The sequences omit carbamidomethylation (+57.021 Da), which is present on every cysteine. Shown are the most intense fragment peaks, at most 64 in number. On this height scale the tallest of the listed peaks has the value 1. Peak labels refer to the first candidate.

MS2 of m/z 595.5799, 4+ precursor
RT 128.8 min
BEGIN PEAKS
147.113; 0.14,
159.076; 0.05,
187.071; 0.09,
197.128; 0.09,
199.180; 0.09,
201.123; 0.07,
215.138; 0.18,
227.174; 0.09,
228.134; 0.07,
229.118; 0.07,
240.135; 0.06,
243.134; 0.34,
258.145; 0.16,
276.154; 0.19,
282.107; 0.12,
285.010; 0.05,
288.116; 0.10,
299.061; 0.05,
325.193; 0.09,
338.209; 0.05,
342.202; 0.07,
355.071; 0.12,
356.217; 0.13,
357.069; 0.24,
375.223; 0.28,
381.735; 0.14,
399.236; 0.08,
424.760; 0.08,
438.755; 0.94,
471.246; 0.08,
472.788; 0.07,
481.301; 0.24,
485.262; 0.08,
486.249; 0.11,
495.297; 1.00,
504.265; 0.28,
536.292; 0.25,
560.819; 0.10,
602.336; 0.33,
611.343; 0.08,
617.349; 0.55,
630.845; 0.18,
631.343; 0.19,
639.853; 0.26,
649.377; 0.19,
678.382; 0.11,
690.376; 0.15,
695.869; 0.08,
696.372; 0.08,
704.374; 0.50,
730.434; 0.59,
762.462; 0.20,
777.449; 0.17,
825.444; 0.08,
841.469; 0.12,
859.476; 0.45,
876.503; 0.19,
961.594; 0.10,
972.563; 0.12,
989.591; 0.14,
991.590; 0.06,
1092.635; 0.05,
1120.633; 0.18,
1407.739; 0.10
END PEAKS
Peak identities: y1 147.113, internal TG 159.076, internal GE 187.071, internal LL-CO 199.180, internal EV-CO 201.123, internal LE-CO 215.138, internal LL 227.174, internal LN 228.134, internal EV 229.118, internal LE 243.134, y2-H2O 258.145, y2 276.154, internal TGE 288.116, b5++ 325.193, internal IEI-H2O 338.209, internal LEV 342.202, internal IEI 356.217, y3 375.223, b6++ 381.735, b3 399.236, b7++ 438.755, internal LEVE 471.246, internal EIEI 485.262, y4-H2O 486.249, b8++ 495.297, y4 504.265, b4 536.292, b9++ 560.819, b10-H2O++ 602.336, b10++ 611.343, y5 617.349, b11-H2O++ 630.845, b11-NH3++ 631.343, b11++ 639.853, b5 649.377, b12++ 704.374, y6 730.434, b6 762.462, b14++ 825.444, y7-H2O 841.469, y7 859.476, b7 876.503, a8 961.594, y8 972.563, b8 989.591, a9 1092.635, b9 1120.633, b12 1407.739
Top hit: RLEHLLNLMTGEIEILEVEK - 99%
Modified residues: none
Formula: C105H179N27O33S
Error: +1.1 ppm
Intensity explained: 85%
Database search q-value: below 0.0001
Species: Bdellovibrio bacteriovorus
Precursor neutral mass: 2378.290 Da

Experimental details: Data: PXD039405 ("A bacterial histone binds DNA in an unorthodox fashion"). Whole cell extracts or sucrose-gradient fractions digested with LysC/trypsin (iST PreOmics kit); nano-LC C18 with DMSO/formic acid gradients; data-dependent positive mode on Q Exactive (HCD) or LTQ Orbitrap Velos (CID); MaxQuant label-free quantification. The proteins had been digested by trypsin. Fragmentation method: HCD.